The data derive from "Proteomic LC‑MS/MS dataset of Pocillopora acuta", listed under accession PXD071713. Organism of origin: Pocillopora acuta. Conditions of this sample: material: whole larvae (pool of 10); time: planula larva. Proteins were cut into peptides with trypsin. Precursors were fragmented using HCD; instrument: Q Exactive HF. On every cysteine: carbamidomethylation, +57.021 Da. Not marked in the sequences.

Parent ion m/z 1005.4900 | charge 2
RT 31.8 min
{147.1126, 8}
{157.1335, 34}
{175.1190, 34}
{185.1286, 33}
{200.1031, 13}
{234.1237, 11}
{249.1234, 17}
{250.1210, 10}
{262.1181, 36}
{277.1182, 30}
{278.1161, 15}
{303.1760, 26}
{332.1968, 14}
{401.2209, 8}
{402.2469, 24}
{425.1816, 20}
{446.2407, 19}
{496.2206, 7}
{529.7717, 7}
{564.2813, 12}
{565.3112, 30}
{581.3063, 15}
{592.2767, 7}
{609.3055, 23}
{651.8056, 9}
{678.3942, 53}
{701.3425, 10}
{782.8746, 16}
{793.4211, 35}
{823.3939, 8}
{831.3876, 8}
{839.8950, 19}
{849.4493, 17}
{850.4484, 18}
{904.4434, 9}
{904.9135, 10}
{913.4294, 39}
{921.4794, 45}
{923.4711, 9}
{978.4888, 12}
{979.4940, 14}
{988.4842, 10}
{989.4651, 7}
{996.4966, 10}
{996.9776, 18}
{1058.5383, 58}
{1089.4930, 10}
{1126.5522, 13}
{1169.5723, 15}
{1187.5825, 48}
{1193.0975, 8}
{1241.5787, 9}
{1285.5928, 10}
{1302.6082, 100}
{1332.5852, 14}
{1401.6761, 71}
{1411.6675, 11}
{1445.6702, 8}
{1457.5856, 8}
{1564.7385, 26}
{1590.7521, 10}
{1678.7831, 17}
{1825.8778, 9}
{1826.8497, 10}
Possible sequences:
- AIFNYVDEHQDLYVQR (0.99)
Modifications: none | Formula: C91H132N24O28 | Share of listed intensity explained: 78% | Observed mass: 2008.965 Da
Fragment ions: a2 = 157.13, y1 = 175.12, b2 = 185.13, internal-FN-CO = 234.12, internal-NY-CO = 250.12, internal-FN = 262.12, internal-NY = 278.12, y2 = 303.18, b3 = 332.20, y3 = 402.25, internal-FNY = 425.18, b4 = 446.24, y8^2 = 529.77, y4 = 565.31, a5 = 581.31, b5-NH3 = 592.28, b5 = 609.31, y10^2 = 651.81, y5 = 678.39, y11^2 = 701.34, y12^2 = 782.87, y6 = 793.42, b7 = 823.39, y13-NH3^2 = 831.39, y13^2 = 839.90, y14-NH3^2 = 904.91, y14^2 = 913.43, y7 = 921.48, parent-NH3^2 = 996.98, y8 = 1058.54, b9 = 1089.49, y9-H2O = 1169.57, y9 = 1187.58, y10-NH3 = 1285.59, y10 = 1302.61, b11 = 1332.59, y11 = 1401.68, b12 = 1445.67, y12 = 1564.74, y13 = 1678.78